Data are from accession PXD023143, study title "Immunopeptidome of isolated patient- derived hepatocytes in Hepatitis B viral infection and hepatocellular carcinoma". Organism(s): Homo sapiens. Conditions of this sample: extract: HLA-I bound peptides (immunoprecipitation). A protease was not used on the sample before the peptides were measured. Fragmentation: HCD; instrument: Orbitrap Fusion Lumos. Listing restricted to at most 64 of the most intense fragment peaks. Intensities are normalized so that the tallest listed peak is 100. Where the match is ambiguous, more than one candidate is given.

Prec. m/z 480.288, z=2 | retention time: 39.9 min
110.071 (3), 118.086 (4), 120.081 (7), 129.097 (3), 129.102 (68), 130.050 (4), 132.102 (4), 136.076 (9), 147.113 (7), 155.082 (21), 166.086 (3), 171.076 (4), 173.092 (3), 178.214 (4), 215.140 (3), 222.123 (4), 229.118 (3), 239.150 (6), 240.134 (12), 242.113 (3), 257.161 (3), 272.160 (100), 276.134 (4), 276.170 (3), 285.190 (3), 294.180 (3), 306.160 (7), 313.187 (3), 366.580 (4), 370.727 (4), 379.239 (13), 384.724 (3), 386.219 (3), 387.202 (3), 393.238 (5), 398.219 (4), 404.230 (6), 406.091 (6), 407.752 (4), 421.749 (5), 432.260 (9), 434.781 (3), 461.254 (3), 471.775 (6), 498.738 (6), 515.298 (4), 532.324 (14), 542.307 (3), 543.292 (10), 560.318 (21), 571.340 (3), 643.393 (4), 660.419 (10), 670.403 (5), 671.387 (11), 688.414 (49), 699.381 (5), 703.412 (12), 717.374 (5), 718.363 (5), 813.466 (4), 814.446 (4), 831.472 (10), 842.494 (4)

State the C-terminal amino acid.
V, that is, valine.

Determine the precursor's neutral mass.
958.561 Da, i.e. (m/z − 1.00728) × 2.

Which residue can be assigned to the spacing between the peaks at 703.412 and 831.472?
Gap: 128.060 | Match: glutamine (Q) | Residue mass: 128.059

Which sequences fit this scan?
KQFKGVPGV
Probability: 0.99

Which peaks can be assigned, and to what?
118.086 → y1
120.081 → imm(F)
155.082 → internal PG
239.150 → b2-H2O
240.134 → b2-NH3
257.161 → b2
272.160 → y3
276.134 → internal QF
276.170 → internal FK
285.190 → internal KGV
384.724 → b7-NH3++
386.219 → b3-H2O
387.202 → b3-NH3
393.238 → b7++
404.230 → b3
421.749 → b8++
432.260 → internal FKGV
461.254 → internal QFKG
471.775 → precursor-NH3++
515.298 → b4-NH3
532.324 → b4
571.340 → b5-H2O
660.419 → a6
670.403 → b6-H2O
671.387 → b6-NH3
688.414 → b6
703.412 → y7
814.446 → y8-NH3
831.472 → y8
842.494 → b8

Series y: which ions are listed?
y1, y3, y7 and y8.